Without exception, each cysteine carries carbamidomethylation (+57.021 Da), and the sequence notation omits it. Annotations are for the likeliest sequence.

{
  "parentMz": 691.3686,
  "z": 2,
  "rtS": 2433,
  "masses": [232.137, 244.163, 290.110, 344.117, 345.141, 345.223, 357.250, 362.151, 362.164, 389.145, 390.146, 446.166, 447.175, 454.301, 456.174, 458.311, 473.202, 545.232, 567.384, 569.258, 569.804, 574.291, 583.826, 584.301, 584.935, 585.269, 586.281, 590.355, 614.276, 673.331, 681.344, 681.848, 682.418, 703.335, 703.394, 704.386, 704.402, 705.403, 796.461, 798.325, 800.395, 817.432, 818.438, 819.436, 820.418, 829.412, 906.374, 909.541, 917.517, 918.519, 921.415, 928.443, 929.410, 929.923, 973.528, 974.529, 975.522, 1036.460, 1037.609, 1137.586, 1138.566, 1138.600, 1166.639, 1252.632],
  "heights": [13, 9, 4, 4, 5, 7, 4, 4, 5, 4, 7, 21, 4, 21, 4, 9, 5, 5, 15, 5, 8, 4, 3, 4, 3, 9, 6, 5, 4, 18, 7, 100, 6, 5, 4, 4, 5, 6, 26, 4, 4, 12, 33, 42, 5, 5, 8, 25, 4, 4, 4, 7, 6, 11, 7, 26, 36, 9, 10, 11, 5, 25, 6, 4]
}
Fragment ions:
| m/z | ion |
|---|---|
| 244.16 | y2 |
| 357.25 | y3 |
| 454.30 | y4 |
| 567.38 | y5 |
| 682.42 | y6 |
| 796.46 | y7 |
| 909.54 | y8 |
| 1037.61 | y9 |
| 1166.64 | y10 |
| 583.83 | y10^2 |
| 345.14 | b3 |
| 473.20 | b4 |
| 586.28 | b5 |
| 928.44 | b8 |
| 1138.57 | b10 |
| 456.17 | b4-NH3 |
| 569.26 | b5-NH3 |
| 798.33 | b7-NH3 |
ID: TNEQINDIPLPK
Match probability: 99%
Close rivals: none in contention
Matched intensity: 24%
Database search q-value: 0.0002
Source protein: threonine--tRNA ligase (NEF87_001418, A0ABY6HNP2)
Neutral mass: 1380.723 Da

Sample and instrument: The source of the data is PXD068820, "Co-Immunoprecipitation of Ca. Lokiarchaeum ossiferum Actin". The biological source of the sample is Candidatus Lokiarchaeum ossiferum. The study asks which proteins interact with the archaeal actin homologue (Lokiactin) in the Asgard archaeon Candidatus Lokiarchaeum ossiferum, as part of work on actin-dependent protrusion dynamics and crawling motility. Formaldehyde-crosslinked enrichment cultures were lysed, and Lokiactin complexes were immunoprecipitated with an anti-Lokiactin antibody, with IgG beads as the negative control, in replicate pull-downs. Sample details: material: formaldehyde-crosslinked cell lysate; treatment: IgG beads (control); extract: immunoprecipitation, on-bead digest. For digestion, trypsin was used. The spectra were recorded on timsTOF HT.